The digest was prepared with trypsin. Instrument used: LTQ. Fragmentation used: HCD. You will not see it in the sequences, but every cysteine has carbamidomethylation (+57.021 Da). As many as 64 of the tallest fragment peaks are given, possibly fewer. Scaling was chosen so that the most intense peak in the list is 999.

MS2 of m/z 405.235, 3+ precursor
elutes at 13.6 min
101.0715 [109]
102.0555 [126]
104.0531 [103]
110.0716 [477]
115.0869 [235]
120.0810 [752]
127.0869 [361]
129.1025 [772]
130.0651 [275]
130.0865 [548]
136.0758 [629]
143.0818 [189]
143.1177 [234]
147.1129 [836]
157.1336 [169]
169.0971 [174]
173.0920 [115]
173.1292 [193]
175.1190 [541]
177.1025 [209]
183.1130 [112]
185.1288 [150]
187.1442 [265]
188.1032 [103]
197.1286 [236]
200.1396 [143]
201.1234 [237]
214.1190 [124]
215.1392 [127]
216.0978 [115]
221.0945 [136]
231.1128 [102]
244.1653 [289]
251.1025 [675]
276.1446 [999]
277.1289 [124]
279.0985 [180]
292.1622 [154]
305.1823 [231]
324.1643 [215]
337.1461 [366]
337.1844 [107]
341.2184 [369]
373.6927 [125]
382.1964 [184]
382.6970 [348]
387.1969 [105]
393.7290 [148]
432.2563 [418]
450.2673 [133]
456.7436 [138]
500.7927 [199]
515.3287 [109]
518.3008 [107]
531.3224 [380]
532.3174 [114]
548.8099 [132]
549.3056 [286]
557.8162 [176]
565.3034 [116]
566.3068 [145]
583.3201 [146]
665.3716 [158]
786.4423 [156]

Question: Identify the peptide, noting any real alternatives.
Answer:
1. VNTLIRPDGTK, probability 99%

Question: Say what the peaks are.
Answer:
| m/z | ion |
|---|---|
| 147.11 | y1 |
| 305.18 | y3 |
| 337.18 | y6(2+) |
| 786.44 | y7 |
| 393.73 | y7(2+) |
| 450.27 | y8(2+) |
| 500.79 | y9(2+) |
| 557.82 | y10(2+) |
| 214.12 | b2 |
| 129.10 | y1-H2O |
| 130.09 | y1-NH3 |
| 548.81 | y10-H2O(2+) |
| 549.31 | y10-NH3(2+) |

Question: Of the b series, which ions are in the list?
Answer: b2.